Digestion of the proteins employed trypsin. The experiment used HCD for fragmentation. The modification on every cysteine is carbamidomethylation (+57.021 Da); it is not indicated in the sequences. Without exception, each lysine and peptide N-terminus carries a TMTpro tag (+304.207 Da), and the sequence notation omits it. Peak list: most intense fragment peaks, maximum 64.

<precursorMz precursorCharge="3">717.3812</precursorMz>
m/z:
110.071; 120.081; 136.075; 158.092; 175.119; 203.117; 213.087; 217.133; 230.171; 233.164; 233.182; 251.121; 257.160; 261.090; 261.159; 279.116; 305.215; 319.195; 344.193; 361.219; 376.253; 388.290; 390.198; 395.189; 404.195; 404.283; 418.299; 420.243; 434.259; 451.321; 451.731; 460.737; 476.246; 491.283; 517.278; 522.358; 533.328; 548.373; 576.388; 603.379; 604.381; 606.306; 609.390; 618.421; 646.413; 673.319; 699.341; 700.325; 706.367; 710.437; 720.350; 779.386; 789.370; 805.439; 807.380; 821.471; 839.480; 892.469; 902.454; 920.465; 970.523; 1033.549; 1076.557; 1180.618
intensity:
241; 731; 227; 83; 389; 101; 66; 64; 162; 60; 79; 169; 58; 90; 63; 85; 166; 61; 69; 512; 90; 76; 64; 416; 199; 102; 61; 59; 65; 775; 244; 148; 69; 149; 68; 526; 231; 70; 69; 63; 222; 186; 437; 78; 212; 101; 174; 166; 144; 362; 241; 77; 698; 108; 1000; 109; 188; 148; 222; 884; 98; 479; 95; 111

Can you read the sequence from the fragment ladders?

Precursor m/z = 717.3812, charge = 3+, neutral mass = 2149.122 Da.

y ions, from the C-terminus, starting at water plus a proton (19.018):
y1 451.321: +432.303 = K(+304.21)
y2 522.358: +71.037 = A
y3 609.390: +87.032 = S
y4 710.437: +101.047 = T
y5 839.480: +129.043 = E
y6 970.523: +131.043 = M
From: last y ion; to: whole peptide (MH+); difference: 1179.61 = residues not identified by this step

b ladder from the N-terminus, baseline proton = 1.007:
b1 376.253: +375.246 = A with the terminal +304.21
b2 491.283: +115.030 = D
b3 606.306: +115.023 = D
b4 720.350: +114.044 = N
b5 807.380: +87.030 = S
b6 920.465: +113.085 = L/I
b7 1033.549: +113.084 = L/I
b8 1180.618: +147.069 = F

Assigned peptide ADDNSLLFMETSAK, theoretical mass 2149.122 Da. Telling L from I takes more than these masses.

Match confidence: firm, 99%
Peak annotations: 120.081 [imm. F] | 233.164 [internal-LF-CO] | 251.121 [internal-FM-CO] | 261.090 [internal-ME] | 261.159 [internal-LF] | 279.116 [internal-FM] | 305.215 [intact tag] | 376.253 [b1] | 420.243 [y5++] | 451.321 [y1] | 491.283 [b2] | 522.358 [y2] | 606.306 [b3] | 609.390 [y3] | 710.437 [y4] | 720.350 [b4] | 779.386 [a5] | 789.370 [b5-H2O] | 807.380 [b5] | 821.471 [y5-H2O] | 839.480 [y5] | 892.469 [a6] | 902.454 [b6-H2O] | 920.465 [b6] | 970.523 [y6] | 1033.549 [b7] | 1180.618 [b8]